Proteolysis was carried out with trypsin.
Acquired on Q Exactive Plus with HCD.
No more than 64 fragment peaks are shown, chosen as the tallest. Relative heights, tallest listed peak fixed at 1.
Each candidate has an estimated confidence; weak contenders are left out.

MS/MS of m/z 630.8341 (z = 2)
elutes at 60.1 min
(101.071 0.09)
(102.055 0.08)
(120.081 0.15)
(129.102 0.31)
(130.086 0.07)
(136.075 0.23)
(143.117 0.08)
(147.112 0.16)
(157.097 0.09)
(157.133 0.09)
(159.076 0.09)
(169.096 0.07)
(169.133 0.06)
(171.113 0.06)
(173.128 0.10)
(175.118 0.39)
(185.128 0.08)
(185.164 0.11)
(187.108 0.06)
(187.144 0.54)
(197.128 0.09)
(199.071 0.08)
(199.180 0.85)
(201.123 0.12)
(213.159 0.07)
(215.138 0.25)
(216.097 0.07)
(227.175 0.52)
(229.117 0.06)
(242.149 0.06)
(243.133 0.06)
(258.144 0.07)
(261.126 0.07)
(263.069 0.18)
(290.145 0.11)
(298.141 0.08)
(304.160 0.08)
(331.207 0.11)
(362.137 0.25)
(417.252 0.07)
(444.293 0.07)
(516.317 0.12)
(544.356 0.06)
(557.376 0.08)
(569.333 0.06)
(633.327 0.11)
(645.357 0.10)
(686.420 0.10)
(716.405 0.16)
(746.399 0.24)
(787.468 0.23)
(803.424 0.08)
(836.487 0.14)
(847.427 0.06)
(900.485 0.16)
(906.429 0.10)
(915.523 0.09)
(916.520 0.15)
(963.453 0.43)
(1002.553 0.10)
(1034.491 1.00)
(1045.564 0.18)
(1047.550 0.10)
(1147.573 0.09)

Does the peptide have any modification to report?
Yes. Present: carbamidomethylation on C5.

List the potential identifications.
ILAGC[Carbamidomethyl]TEVIER
Assignment confidence: firm, 99%

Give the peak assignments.
102.055 imm E, 175.118 y1, 199.180 a2, 227.175 b2, 242.149 int LAG, 304.160 y2, 417.252 y3, 516.317 y4, 645.357 y5, 746.399 y6, 906.429 y7, 963.453 y8, 1034.491 y9, 1147.573 y10

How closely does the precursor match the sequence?
With a calculated m/z of 630.8345, the error comes to -0.6 ppm.

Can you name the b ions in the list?
b2.